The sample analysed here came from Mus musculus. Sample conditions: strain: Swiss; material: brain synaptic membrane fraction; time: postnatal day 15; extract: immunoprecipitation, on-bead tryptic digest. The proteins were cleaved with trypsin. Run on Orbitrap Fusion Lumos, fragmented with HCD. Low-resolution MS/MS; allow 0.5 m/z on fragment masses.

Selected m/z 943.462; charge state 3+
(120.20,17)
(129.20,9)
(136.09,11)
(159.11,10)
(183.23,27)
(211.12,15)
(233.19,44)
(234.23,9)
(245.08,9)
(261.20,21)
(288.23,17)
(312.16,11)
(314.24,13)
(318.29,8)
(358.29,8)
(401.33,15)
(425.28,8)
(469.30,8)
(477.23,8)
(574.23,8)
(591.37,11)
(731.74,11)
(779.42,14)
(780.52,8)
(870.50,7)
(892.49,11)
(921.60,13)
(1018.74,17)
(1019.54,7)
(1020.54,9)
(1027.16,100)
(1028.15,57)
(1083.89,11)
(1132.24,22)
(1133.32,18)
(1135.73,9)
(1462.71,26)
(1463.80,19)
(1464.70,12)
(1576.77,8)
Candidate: FIGTFPIPDTYNPDDDKIYFFFR - 99%
Mods: none; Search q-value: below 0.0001; Source protein: Semaphorin-3D (Sema3d, Q8BH34); Position in protein: 243-265; Measured neutral mass: 2827.364 Da
Assigned peaks:
(120.20,17) imm(F)
(129.20,9) ?
(136.09,11) imm(Y)
(159.11,10) ?
(183.23,27) ?
(211.12,15) ?
(233.19,44) a2
(234.23,9) ?
(245.08,9) ?
(261.20,21) b2
(288.23,17) ?
(312.16,11) ?
(314.24,13) ?
(318.29,8) b3
(358.29,8) ?
(401.33,15) b4-H2O
(425.28,8) ?
(469.30,8) y3
(477.23,8) ?
(574.23,8) ?
(591.37,11) ?
(731.74,11) y11^2
(779.42,14) y5
(780.52,8) y5+i
(870.50,7) y13^2
(892.49,11) y6
(921.60,13) ?
(1018.74,17) ?
(1019.54,7) ?
(1020.54,9) y7
(1027.16,100) y16^2
(1028.15,57) ?
(1083.89,11) y17^2
(1132.24,22) y18^2
(1133.32,18) ?
(1135.73,9) y8
(1462.71,26) y11
(1463.80,19) ?
(1464.70,12) ?
(1576.77,8) y12